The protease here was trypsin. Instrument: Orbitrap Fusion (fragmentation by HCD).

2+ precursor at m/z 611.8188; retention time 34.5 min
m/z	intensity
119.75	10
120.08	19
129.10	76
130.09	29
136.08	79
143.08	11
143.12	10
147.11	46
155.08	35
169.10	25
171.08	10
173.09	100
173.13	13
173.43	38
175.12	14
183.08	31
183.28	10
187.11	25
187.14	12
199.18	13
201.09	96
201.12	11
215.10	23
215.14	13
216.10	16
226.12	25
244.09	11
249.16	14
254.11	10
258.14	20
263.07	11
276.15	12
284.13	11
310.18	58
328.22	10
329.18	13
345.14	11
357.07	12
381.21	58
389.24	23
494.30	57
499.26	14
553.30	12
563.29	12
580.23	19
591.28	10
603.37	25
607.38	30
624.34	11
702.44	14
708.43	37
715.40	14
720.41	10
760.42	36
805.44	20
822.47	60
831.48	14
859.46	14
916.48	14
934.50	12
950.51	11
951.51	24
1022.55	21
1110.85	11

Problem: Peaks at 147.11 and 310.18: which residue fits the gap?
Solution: The gap is 163.07, which matches tyrosine (Y), residue mass 163.06.

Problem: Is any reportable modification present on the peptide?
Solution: Negative.

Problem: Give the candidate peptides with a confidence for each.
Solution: EAAENTLLAYK
How sure: firm, 99%

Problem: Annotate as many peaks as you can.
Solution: 147.11 = y1, 310.18 = y2, 381.21 = y3, 494.30 = y4, 607.38 = y5, 708.43 = y6, 822.47 = y7, 951.51 = y8, 1022.55 = y9, 201.09 = b2, 129.10 = y1-H2O, 130.09 = y1-NH3, 805.44 = y7-NH3, 183.08 = b2-H2O, 254.11 = b3-H2O, 173.09 = a2, 143.08 = internal AA, 187.14 = internal TL-CO, 215.14 = internal TL, 216.10 = internal NT, 244.09 = internal EN, 328.22 = internal TLL, 329.18 = internal NTL, 345.14 = internal ENT, 136.08 = Imm-Y

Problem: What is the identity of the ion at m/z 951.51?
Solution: m/z 951.51 = y8; the last 8 residues (ENTLLAYK), charge 1+.

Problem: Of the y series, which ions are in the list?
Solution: y1, y2, y3, y4, y5, y6, y7, y8 and y9.

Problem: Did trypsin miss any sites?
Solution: No missed sites.